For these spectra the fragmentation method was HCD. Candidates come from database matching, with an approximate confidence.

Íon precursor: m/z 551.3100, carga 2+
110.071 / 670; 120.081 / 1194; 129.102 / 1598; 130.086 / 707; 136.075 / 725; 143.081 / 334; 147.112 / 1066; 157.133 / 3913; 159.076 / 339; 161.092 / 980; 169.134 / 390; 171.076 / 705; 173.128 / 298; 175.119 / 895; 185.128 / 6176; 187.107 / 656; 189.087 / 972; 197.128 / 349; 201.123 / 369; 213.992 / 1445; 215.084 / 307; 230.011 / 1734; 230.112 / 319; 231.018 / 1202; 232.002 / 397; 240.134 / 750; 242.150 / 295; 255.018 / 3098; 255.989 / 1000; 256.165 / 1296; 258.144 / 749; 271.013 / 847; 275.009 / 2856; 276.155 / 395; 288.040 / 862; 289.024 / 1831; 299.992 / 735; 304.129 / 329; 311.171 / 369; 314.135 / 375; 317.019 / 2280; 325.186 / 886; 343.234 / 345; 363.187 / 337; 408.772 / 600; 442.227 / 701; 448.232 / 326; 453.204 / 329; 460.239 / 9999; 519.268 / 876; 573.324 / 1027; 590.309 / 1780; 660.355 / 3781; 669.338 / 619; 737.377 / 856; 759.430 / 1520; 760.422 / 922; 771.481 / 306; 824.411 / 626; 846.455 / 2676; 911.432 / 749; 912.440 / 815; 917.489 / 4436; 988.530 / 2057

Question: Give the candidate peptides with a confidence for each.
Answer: IAASVSIPSEK
Posterior probability: 0.99

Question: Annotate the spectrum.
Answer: [(129.10, "y1-H2O"), (130.09, "y1-NH3"), (143.08, "internal AA"), (147.11, "y1"), (157.13, "a2"), (159.08, "internal AS"), (173.13, "internal SI-CO"), (185.13, "b2"), (187.11, "internal SV"), (201.12, "internal SI"), (230.11, "internal AAS"), (256.17, "b3"), (258.14, "y2-H2O"), (276.16, "y2"), (314.14, "internal PSE"), (325.19, "b4-H2O"), (363.19, "y3"), (442.23, "y4-H2O"), (460.24, "y4"), (573.32, "y5"), (660.36, "y6"), (759.43, "y7"), (846.46, "y8"), (917.49, "y9"), (988.53, "y10")]